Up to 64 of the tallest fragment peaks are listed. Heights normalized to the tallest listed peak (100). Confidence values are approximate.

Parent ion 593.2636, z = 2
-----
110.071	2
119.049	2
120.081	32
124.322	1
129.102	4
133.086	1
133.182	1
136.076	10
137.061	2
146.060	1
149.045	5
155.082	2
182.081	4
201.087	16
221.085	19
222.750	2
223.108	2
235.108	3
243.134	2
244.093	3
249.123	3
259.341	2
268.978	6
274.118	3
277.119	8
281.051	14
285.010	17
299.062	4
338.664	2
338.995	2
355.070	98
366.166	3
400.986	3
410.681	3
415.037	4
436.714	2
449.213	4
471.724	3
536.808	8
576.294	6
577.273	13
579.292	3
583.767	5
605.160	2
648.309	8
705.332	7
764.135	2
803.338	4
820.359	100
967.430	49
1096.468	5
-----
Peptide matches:
#1 REYQAGDFEA	0.99
Chemical formula: C51H72N14O19 | Monoisotopic mass: 1184.5098 Da | Intensity explained: 53% | Bonds covered: 7 of 9 | From protein: UDP-N-acetylglucosamine--peptide N-acetylglucosaminyltransferase 110 kDa subunit (OGT, O15294) | Protein's organism: Homo sapiens | Stretches of unproven order: R1-Y3
Assigned peaks: 120.08 = F immonium; 136.08 = Y immonium; 201.09 = y2-18; 244.09 = int. AGD; 249.12 = int. FE-28; 277.12 = int. FE; 366.17 = y3; 410.68 = b7^2+; 449.21 = b3; 577.27 = b4; 648.31 = b5; 705.33 = b6; 803.34 = b7-17; 820.36 = b7; 967.43 = b8; 1096.47 = b9

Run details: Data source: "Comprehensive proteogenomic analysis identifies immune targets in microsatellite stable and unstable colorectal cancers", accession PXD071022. The origin of the sample is Homo sapiens. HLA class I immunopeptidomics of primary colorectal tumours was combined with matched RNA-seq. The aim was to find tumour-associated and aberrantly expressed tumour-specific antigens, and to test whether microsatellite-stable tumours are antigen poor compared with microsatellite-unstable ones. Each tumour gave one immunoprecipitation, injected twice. Keep in mind that nobody digested this sample with a protease before measuring it. Acquired on Orbitrap Ascend.